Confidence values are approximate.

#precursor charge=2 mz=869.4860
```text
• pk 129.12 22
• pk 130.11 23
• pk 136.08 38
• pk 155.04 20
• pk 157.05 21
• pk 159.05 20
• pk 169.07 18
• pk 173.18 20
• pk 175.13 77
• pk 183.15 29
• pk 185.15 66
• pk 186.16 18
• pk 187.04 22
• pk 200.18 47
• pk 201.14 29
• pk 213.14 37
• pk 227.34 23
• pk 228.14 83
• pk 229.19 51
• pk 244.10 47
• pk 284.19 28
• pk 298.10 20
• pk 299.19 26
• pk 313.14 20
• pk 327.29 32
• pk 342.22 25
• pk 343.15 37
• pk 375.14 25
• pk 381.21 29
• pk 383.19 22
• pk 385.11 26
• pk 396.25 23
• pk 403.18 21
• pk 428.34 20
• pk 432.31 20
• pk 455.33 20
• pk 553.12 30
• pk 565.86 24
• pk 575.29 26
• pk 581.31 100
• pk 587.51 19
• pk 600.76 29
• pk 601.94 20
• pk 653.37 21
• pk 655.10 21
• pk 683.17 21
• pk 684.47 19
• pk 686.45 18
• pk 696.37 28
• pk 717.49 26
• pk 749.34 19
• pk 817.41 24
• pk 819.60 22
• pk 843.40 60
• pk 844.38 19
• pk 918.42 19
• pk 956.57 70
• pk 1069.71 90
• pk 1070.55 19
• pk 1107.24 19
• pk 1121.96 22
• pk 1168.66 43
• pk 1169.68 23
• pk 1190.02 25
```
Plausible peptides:
#1 GGLVNEVLIFDGHLVR (prob. 99%)
Modifications: none
Theoretical neutral mass: 1736.9574 Da
Bonds covered: 9 of 15
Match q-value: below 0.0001
Taxon: Mycolicibacterium smegmatis
Observed mass: 1736.957 Da
Annotated peaks:
ion	m/z
y1	175.13
y5	581.31
y6	696.37
y7	843.40
y8	956.57
y9	1069.71
y10	1168.66
b3	228.14
b4	327.29
y1-H2O	157.05
a3	200.18
a4	299.19
y7 isotope	844.38
y9 isotope	1070.55
y10 isotope	1169.68

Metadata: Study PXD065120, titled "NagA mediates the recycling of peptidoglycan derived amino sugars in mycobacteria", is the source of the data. The biological source of the sample is Mycolicibacterium smegmatis. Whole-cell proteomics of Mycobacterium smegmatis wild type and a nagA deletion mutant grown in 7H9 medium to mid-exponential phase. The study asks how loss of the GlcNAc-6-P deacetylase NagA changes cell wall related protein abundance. Conditions of this sample: material: whole cells; medium: Middlebrook 7H9; time: mid-exponential phase (OD600 0.8); genotype: wild type. Enzyme: trypsin. Instrument for these spectra: Orbitrap Fusion. Fragment m/z values are accurate only to about 0.5.